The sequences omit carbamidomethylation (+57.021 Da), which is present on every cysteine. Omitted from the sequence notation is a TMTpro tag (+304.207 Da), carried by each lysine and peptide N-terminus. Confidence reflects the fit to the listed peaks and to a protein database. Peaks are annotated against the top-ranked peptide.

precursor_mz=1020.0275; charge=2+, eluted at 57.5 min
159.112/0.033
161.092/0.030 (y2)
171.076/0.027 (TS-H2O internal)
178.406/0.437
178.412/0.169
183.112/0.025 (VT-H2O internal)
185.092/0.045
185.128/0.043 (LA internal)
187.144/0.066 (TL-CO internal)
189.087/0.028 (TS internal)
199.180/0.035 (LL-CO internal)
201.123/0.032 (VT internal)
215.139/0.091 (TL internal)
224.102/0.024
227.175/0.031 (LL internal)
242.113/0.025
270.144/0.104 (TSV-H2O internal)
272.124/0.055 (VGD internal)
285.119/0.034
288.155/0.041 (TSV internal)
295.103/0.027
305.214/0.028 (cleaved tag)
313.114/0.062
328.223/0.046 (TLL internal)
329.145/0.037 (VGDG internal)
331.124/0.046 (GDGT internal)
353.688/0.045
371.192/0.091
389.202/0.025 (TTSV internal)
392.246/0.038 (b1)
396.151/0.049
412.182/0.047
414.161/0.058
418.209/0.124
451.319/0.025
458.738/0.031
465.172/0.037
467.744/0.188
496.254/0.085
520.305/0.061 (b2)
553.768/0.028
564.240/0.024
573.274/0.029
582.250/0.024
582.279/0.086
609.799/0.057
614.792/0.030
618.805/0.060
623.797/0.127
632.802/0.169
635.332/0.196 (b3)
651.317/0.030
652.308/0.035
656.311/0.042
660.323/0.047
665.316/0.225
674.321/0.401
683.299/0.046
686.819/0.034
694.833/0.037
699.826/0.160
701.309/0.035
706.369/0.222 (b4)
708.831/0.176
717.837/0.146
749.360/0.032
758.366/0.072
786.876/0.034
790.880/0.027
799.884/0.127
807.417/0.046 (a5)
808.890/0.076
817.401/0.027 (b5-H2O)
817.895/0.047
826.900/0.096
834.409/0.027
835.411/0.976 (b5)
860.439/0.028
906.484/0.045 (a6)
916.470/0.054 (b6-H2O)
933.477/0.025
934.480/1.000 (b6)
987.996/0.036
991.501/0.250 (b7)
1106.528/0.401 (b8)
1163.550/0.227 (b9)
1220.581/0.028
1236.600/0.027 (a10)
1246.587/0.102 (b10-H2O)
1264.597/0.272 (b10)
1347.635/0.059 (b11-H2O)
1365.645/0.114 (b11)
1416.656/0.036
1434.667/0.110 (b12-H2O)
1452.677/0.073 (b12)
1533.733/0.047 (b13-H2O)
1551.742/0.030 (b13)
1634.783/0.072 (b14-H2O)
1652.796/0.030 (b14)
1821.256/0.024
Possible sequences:
  SQDAEVGDGTTSVTLLAA (99%)
Mods: only the fixed ones
Error: +0.7 ppm
Source protein: T-complex protein 1 subunit eta (CCT7, Q99832)
Protein positions: 85-102
Taxon: Homo sapiens
Peptide ends: one end was not made by the enzyme
Residues whose order the peaks leave open: none

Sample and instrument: Species sampled: Homo sapiens. Sample details: strain: HCT116; material: cell lysate; extract: soluble fraction after 48-58 °C heat gradient; multiplexed treatments: water control, O-acetyl-ADP-ribose, ADP-ribose, nicotinamide, NAD, AMP (1 mM each). Peptides were generated by digestion with trypsin. For these measurements the instrument was Orbitrap Fusion Lumos and fragmentation was done by HCD.